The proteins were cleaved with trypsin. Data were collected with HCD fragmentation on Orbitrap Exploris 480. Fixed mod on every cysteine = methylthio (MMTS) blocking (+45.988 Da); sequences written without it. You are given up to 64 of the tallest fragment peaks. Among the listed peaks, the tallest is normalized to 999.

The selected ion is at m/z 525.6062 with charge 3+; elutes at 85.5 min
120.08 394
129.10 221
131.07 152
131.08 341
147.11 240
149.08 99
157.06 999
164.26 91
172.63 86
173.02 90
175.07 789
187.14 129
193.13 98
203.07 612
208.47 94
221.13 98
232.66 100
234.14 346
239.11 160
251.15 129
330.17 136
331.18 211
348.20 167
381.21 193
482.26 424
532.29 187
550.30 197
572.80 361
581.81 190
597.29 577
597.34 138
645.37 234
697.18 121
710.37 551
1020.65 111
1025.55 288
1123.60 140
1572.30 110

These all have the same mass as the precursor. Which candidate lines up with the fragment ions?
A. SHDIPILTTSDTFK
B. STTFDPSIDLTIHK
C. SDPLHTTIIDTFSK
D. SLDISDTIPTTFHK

C, that is, SDPLHTTIIDTFSK.

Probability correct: 99%
Matched peaks: 147.11: y1 +K, 234.14: y2 +S, 381.21: y3 +F, 482.26: y4 +T, 597.29: y5 +D, 710.37: y6 +I, 1025.55: y9 +TTI, 581.81: y10++ +H, 203.07: b2 +SD, 129.10: y1-H2O, 572.80: y10-H2O++, 175.07: a2, 239.11: internal HT, 251.15: internal LH, 330.17: internal IDT, 348.20: internal PLH, 550.30: internal PLHTT, 120.08: immonium F